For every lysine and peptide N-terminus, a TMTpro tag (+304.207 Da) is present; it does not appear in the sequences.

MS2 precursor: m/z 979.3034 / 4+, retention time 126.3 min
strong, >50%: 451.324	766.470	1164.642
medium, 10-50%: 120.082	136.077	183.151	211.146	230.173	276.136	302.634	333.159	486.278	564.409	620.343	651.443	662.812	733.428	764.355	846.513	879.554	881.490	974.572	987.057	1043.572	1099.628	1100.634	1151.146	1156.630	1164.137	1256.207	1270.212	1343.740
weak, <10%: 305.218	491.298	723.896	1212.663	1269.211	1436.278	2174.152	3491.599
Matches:
1) WELLQQMNVGTRPINLEPIFQGYIDSLK selected as M+3	probable
Chemical formula: C167[13C]14H286N40[15N]4O49S
Monoisotopic mass: 3910.1312 Da
Share of listed intensity explained: 71%
Source protein: Keratin, type II cytoskeletal 2 epidermal (KRT2, P35908)
Species: Homo sapiens
Measured neutral mass: 3913.184 Da (M+3 peak)
Stretches of unproven order: Q6-E17, F20-Y23
Assignments: 120.082 -> immonium F | 136.077 -> immonium Y | 183.151 -> internal-PI-28 | 211.146 -> internal-PI | 276.136 -> internal-FQ | 305.218 -> whole tag | 333.159 -> internal-FQG | 451.324 -> y1 | 486.278 -> internal-PIFQ | 491.298 -> b1 | 564.409 -> y2 | 620.343 -> b2 | 651.443 -> y3 | 733.428 -> b3 | 766.470 -> y4 | 846.513 -> b4 | 879.554 -> y5 | 974.572 -> b5 | 1164.137 -> b17^2+ | 1164.642 -> b17^2+ isotope | 1212.663 -> b18^2+ | 1269.211 -> b19^2+

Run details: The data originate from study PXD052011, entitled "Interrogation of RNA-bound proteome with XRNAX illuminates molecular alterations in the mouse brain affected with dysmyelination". Organism of origin: Mus musculus. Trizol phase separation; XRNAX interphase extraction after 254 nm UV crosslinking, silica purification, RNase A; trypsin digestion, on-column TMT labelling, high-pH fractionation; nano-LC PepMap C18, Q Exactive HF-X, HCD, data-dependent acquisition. Experimental condition: material: whole brain. For digestion, trypsin was used. Instrument: Q Exactive HF-X; fragmentation: HCD.